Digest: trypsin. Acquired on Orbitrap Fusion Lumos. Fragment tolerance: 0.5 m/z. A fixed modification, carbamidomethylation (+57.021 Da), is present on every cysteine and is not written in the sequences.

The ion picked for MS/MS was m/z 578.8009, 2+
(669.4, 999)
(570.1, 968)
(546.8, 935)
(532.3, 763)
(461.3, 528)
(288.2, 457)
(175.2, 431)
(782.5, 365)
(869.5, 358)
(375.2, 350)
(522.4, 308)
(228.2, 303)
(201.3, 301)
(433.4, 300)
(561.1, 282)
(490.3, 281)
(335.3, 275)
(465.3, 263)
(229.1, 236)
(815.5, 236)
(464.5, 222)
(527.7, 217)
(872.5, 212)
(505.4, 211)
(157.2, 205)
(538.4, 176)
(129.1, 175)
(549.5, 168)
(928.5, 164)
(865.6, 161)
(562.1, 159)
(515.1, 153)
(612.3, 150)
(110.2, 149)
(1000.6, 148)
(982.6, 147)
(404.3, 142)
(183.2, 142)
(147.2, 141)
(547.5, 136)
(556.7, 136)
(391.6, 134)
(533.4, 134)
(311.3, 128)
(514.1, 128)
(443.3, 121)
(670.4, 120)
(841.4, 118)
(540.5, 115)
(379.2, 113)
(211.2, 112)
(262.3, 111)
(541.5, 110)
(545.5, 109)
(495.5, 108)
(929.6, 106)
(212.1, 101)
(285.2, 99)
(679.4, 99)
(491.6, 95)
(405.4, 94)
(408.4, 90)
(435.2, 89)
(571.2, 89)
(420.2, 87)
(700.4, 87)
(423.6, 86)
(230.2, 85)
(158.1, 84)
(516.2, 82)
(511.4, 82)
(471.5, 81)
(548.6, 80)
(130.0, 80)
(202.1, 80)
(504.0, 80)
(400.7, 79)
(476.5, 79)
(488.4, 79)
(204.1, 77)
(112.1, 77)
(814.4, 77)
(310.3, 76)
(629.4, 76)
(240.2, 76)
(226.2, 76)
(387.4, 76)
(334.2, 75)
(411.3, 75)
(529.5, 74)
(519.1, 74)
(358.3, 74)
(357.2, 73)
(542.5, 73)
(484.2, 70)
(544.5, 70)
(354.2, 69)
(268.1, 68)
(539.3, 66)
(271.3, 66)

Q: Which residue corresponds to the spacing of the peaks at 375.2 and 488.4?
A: A difference of 113.2 is observed; it matches leucine or isoleucine (L/I), residue mass 113.1.

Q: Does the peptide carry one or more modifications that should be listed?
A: Yes. Modification list: oxidation on M3.

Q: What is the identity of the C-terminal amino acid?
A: Arginine, written R.

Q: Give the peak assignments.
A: 175.2 y1 | 262.3 y2 | 404.3 y4 | 461.3 y5 | 532.3 y6 | 669.4 y7 | 335.3 y7 2+ | 782.5 y8 | 929.6 y9 | 465.3 y9 2+ | 522.4 y10 2+ | 228.2 b2 | 375.2 b3 | 488.4 b4 | 982.6 b10 | 157.2 y1-H2O | 443.3 y5-H2O | 211.2 b2-NH3 | 357.2 b3-H2O | 358.3 b3-NH3 | 679.4 b6-NH3 | 570.1 precursor-H2O 2+ | 110.2 immonium H | 533.4 y6 isotope | 670.4 y7 isotope

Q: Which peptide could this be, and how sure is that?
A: {"INM[+15.9949]IHAGAASR": "99%"}

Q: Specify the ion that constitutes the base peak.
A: m/z 669.4 corresponds to y7, i.e. the last 7 residues (HAGAASR), charge 1+.

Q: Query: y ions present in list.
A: y1, y2, y4, y5, y6, y7, y8, y9 and y10.

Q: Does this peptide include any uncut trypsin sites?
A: None.

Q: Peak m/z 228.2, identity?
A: m/z 228.2 represents b2, namely the first 2 residues (IN), charge 1+.